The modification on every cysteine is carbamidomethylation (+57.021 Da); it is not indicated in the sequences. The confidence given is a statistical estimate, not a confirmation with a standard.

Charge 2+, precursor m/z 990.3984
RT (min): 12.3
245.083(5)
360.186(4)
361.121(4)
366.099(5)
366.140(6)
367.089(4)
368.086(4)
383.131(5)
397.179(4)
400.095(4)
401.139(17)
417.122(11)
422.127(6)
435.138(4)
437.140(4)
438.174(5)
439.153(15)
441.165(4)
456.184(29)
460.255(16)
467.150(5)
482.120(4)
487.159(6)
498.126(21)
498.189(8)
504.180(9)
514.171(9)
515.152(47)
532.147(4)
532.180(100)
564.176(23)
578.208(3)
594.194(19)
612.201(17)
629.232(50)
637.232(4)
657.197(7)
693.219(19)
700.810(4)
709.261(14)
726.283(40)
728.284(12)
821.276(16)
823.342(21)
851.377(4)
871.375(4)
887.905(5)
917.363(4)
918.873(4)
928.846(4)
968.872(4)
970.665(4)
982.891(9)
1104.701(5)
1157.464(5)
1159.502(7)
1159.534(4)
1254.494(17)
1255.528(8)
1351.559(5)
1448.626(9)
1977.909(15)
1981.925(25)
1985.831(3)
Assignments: {"435.138": "y4+", "564.176": "y5+", "693.219": "y6+", "821.276": "y7+", "1157.464": "y11+", "1254.494": "y12+", "1351.559": "y13+", "1448.626": "y14+", "401.139": "b4+", "532.180": "b5+", "629.232": "b6+", "726.283": "b7+", "823.342": "b8+", "417.122": "y4-H2O+", "383.131": "b4-H2O+", "514.171": "b5-H2O+", "515.152": "b5-NH3+", "612.201": "b6-NH3+", "709.261": "b7-NH3+", "460.255": "int PPPPA"}
What it could be:
- GNNDMPPPPAPAQEEGDDE (confidence 0.98)
Modified residues: none
Theoretical neutral mass: 1978.7851 Da
Explained intensity: 58%
Cleavages seen: 9 of 18
Residues whose order the peaks leave open: G1-D4, P9-A12, G16-E19

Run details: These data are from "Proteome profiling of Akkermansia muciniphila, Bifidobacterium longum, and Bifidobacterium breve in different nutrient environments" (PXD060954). The sample is from Akkermansia muciniphila ATCC BAA-835. Sample details: strain: ATCC BAA-835; treatment: monoculture; medium: BHI base medium; material: cell pellet; time: 24 h. Proteolysis was carried out with trypsin. Instrument = timsTOF Pro.